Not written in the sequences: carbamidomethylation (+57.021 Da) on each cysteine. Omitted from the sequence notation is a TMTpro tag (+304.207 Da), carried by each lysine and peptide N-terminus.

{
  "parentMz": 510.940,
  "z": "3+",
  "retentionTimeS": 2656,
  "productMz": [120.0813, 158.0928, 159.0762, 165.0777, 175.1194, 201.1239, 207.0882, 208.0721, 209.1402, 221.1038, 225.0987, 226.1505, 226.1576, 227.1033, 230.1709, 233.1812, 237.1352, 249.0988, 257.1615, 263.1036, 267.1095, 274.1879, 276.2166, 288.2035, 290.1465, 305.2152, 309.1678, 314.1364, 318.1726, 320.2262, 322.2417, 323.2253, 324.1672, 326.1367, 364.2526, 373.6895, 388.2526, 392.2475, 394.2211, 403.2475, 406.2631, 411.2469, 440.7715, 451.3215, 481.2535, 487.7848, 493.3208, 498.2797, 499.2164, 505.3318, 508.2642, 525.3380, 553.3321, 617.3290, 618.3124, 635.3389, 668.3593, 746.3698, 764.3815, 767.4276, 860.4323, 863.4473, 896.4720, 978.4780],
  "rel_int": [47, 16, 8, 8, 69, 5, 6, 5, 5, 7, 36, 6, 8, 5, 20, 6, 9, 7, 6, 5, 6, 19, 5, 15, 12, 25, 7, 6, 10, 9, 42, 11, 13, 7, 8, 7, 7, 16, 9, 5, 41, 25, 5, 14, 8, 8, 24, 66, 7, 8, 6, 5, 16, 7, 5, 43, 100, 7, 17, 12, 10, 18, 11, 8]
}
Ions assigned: {"175.1194": "y1+", "274.1879": "y2+", "411.2469": "y3+", "498.2797": "y4+", "635.3389": "y5+", "318.1726": "y5++", "764.3815": "y6+", "863.4473": "y7+", "978.4780": "y8+", "406.2631": "b1+", "553.3321": "b2+", "668.3593": "b3+", "767.4276": "b4+", "896.4720": "b5+", "158.0928": "y1-NH3+", "257.1615": "y2-NH3+", "394.2211": "y3-NH3+", "481.2535": "y4-NH3+", "617.3290": "y5-H2O+", "618.3124": "y5-NH3+", "309.1678": "y5-H2O++", "746.3698": "y6-H2O+", "373.6895": "y6-H2O++", "508.2642": "b6-H2O++", "525.3380": "a2+", "207.0882": "int HS-H2O", "209.1402": "int HV-CO", "225.0987": "int HS", "237.1352": "int HV", "249.0988": "int EH-H2O", "263.1036": "int FD", "267.1095": "int EH", "324.1672": "int SHV", "120.0813": "immonium F", "305.2152": "whole tag"}
Match: TFDVEHSHVR, probability 99%
Calculated monoisotopic mass: 1529.7911 Da
Explained intensity: 70%

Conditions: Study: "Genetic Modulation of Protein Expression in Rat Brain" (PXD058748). Biological source: Rattus norvegicus. Digest: trypsin. Note that the data were acquired on Orbitrap Fusion with HCD fragmentation.